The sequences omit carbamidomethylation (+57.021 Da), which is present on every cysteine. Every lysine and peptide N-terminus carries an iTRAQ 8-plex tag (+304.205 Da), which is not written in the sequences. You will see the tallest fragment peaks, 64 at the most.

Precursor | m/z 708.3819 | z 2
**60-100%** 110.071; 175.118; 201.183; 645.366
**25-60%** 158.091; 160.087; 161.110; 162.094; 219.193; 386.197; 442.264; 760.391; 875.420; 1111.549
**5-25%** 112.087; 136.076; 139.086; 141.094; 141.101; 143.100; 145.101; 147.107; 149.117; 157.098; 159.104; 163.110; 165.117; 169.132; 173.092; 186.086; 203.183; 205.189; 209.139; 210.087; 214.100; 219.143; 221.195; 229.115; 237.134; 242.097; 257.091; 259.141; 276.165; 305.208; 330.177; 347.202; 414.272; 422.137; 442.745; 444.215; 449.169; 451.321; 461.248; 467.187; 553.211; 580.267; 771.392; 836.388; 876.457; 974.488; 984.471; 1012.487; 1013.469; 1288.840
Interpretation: HVDDLANATR
Confidence: firm, 99%
Alternatives: nothing close
Formula: C52[13C]7H98N19[15N]O20; Theoretical neutral mass: 1414.7471 Da; Precursor mass error: +1.5 ppm; Intensity explained: 43%
Assignments: immonium H = 110.071, immonium R-17 = 112.087, y1-17 = 158.091, int AT = 173.092, y1 = 175.118, int AN = 186.086, int DL = 229.115, y2-17 = 259.141, y2 = 276.165, cleaved tag = 305.208, y3-17 = 330.177, y3 = 347.202, a1 = 414.272, b5(2+) = 442.745, y4-17 = 444.215, y4 = 461.248, y6 = 645.366, y7 = 760.391, b4 = 771.392, y8 = 875.420, y9 = 974.488

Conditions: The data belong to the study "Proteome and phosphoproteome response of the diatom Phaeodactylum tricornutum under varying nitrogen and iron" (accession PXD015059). The sample derives from Phaeodactylum tricornutum. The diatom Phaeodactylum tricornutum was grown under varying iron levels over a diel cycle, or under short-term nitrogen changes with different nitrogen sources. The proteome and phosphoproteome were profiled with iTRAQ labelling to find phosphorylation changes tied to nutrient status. Sample conditions: material: cells; fraction: fraction 2. The mass spectrometer used for acquisition was LTQ Orbitrap Velos.